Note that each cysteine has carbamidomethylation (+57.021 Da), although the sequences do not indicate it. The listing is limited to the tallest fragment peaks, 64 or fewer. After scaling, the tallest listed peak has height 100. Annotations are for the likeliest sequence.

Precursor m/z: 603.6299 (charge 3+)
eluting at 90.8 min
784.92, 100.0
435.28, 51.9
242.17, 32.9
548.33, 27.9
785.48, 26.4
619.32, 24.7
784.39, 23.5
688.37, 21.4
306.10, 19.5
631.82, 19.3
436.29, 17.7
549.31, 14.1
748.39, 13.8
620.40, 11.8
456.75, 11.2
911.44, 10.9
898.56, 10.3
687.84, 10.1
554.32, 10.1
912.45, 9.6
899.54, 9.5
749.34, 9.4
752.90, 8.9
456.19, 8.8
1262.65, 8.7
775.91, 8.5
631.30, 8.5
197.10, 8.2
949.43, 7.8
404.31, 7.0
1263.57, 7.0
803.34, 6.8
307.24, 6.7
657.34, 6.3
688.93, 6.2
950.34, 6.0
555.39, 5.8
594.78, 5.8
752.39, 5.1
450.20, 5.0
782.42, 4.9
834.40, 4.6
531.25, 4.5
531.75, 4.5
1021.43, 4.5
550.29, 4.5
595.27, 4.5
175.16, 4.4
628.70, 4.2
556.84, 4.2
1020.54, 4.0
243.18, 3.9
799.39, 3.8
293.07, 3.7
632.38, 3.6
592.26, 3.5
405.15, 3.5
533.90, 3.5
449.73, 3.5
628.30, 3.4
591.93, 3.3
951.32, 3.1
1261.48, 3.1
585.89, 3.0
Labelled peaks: {"175.16": "y1", "306.10": "y2", "435.28": "y3", "548.33": "y4", "619.32": "y5", "748.39": "y6", "911.44": "y7", "456.19": "y7 2+", "628.30": "y11 2+", "784.39": "y15 2+", "242.17": "b3", "554.32": "b7", "799.39": "b10", "898.56": "b11", "449.73": "b11 2+", "631.30": "b14 2+", "687.84": "b15 2+", "752.39": "b16 2+", "436.29": "y3 M+1", "620.40": "y5 M+1"}
Proposed sequence: AAVPSGASTGVYEALEMR
Confidence: near certain
Competing matches: none
Mass error: -5.3 ppm
Backbone bonds with an ion: 10 of 17
Species: Prymnesium parvum
Order taken from the database: A1-V3, P4-A7, S8-G10

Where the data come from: The sample under study is from Prymnesium parvum. The sample: strain: 12B1; material: lyophilized cell pellet; extract: tryptic peptides (urea/SDS lysate). Protein digestion was performed with trypsin. Instrument: Orbitrap Fusion (fragmentation by CID). Fragment tolerance: 0.5 m/z.